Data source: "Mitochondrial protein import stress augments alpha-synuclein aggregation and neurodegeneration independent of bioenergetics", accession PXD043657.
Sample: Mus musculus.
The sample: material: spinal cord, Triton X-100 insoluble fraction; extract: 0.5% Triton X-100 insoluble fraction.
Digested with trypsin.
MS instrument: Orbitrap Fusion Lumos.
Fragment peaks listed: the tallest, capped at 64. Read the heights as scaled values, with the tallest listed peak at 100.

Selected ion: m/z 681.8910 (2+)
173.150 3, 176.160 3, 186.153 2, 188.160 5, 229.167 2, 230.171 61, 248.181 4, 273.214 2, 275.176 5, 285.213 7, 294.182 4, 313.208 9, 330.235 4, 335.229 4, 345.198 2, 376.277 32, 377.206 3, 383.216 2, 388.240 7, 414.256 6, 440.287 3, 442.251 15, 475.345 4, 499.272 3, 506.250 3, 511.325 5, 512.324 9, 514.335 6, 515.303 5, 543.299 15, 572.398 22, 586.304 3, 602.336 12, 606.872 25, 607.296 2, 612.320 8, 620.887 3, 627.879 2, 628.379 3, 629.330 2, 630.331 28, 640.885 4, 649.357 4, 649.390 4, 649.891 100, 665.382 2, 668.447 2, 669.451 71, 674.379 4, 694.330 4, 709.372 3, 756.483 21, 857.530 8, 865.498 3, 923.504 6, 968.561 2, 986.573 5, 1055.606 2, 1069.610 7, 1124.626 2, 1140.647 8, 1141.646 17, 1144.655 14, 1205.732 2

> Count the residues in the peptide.
It contains 8 residues.

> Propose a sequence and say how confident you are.
1. (tmt)-M(ox)ETSPPVK(tmt) - almost certain

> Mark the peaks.
230.171 (intact tag); 294.182 (int(PPV)); 335.229 (y(4)(2+)); 376.277 (y(1)); 377.206 (b(1)); 442.251 (b(2)-CH4SO); 475.345 (y(2)); 506.250 (b(2)); 543.299 (b(3)-CH4SO); 572.398 (y(3)); 607.296 (b(3)); 630.331 (b(4)-CH4SO); 649.891 (parent-CH4SO(2+)); 669.451 (y(4)); 694.330 (b(4)); 756.483 (y(5)); 857.530 (y(6)); 923.504 (b(7)-CH4SO); 968.561 (y(7)-H2O); 986.573 (y(7))